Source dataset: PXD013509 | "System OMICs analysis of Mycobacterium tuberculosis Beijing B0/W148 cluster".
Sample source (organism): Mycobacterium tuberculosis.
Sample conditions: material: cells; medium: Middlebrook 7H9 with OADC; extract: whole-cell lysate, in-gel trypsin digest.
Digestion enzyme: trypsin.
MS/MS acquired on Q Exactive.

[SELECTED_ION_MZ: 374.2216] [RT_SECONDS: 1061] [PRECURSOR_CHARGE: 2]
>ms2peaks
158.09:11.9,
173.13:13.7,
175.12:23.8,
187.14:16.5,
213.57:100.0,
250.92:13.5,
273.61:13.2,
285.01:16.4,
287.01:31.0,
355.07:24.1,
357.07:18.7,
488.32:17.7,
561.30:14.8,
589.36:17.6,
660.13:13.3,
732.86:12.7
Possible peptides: {"ASTLTVR": "95%"}
Modified residues: none | Theoretical neutral mass: 746.4287 Da | Precursor error: -0.0 ppm | Intensity explained: 20% | Bond coverage: 3 of 6 | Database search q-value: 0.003 | Source protein: Oxygen sensor histidine kinase response regulator DevS/DosS (devS, P9WGK3) | Protein's organism: Mycobacterium tuberculosis | Measured neutral mass: 746.429 Da
Peak annotations: 175.12: y1+, 488.32: y4+, 589.36: y5+, 158.09: y1-NH3+